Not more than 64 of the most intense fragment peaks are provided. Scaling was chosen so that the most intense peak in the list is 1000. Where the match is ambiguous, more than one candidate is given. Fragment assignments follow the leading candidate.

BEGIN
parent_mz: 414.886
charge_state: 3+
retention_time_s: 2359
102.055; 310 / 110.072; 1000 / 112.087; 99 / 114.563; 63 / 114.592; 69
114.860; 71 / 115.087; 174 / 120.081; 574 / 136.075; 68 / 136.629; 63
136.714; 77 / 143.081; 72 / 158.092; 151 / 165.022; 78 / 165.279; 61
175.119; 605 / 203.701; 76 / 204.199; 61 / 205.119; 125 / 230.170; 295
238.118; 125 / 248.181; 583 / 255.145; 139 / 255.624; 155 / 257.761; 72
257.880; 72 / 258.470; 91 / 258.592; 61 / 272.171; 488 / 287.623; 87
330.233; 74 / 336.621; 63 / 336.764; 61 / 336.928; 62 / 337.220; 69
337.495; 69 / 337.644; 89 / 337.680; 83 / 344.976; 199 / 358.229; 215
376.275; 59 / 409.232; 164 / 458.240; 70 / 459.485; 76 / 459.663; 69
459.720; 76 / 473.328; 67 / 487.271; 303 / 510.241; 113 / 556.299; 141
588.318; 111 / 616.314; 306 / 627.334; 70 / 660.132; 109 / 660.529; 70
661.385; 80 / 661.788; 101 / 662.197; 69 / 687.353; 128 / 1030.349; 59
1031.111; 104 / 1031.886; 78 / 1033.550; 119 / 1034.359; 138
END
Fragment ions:
ion	m/z
immonium E	102.055
immonium H	110.072
immonium R-NH3	112.087
immonium F	120.081
y(1)-NH3	158.092
y(1)	175.119
y(3)++	205.119
whole tag	230.170
y(2)-NH3	255.145
y(2)	272.171
a(1)	330.233
b(1)	358.229
y(3)	409.232
b(2)	487.271
y(4)	556.299
a(3)	588.318
b(3)	616.314
y(5)	627.334
b(4)	687.353
Sequence: (+229.16)-QEEAFHPR
How sure: 99%
Modifications: a TMT 6/10/11-plex tag on the N-terminus | Monoisotopic mass: 1241.6356 Da | Bonds covered: 7 of 7 | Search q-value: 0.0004 | Source protein: Partitioning defective 3 homolog (Pard3, Q99NH2) | Species: Mus musculus

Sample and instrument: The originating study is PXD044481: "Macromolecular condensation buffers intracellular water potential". Sample source (organism): Mus musculus. Recorded for this sample: material: primary lung fibroblasts; tmt channels: control, hypoosmotic, hyperosmotic, low temperature, high temperature (duplicates) mixed in one run. Proteins were cut into peptides with trypsin. MS2 spectra: HCD, acquired on Q Exactive.